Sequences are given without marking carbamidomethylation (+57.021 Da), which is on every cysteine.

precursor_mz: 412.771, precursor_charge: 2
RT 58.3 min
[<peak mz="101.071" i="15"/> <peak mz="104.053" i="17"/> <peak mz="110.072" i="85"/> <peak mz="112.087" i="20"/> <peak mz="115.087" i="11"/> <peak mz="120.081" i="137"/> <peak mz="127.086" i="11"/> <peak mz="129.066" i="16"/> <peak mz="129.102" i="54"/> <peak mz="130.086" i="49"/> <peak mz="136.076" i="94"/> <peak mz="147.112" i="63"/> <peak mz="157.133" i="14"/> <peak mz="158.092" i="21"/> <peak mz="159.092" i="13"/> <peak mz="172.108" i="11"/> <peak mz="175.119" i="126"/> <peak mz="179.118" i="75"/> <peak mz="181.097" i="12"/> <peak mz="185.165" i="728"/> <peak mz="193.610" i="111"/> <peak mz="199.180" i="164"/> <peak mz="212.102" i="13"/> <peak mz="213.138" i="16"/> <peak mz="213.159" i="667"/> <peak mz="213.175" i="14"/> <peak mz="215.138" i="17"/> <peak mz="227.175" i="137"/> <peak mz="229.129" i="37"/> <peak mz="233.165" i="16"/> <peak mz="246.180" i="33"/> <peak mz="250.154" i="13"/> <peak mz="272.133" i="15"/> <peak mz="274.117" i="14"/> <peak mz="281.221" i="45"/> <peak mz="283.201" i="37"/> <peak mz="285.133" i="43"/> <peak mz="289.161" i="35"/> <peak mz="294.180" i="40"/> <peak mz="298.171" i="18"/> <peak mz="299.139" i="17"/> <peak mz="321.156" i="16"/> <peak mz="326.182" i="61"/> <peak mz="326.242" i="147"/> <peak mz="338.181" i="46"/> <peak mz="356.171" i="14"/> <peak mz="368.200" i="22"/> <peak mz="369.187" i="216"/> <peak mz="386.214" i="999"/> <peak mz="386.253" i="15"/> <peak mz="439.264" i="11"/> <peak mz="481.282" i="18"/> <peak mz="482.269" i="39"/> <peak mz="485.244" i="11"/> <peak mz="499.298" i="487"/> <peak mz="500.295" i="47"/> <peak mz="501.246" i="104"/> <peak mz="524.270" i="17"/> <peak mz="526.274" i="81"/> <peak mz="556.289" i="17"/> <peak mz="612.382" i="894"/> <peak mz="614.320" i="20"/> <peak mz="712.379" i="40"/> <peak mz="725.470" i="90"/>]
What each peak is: 175.119 [y1 +R], 289.161 [y3 +GG], 386.214 [y4 +P], 193.610 [y4(2+)], 499.298 [y5 +L], 250.154 [y5(2+)], 612.382 [y6 +I], 725.470 [y7 +L], 213.159 [b2 +VL], 326.242 [b3 +I], 158.092 [y1-NH3], 272.133 [y3-NH3], 368.200 [y4-H2O], 369.187 [y4-NH3], 482.269 [y5-NH3], 185.165 [a2], 199.180 [internal LI-CO], 212.102 [internal PGG], 227.175 [internal LI], 112.087 [imm(R-NH3)]
Best candidate: VLILPGGR 99%
Modified residues: none | Chemical formula: C38H69N11O9 | Bond coverage: 6 of 7 | Neutral mass: 823.527 Da | Order not fixed by the main ion series: none

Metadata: Source species: Homo sapiens. Experimental condition: material: tumor tissue; clinical group: adamantinomatous craniopharyngioma. Proteins were cut into peptides with trypsin. Spectra from Q Exactive Plus, fragmentation method HCD.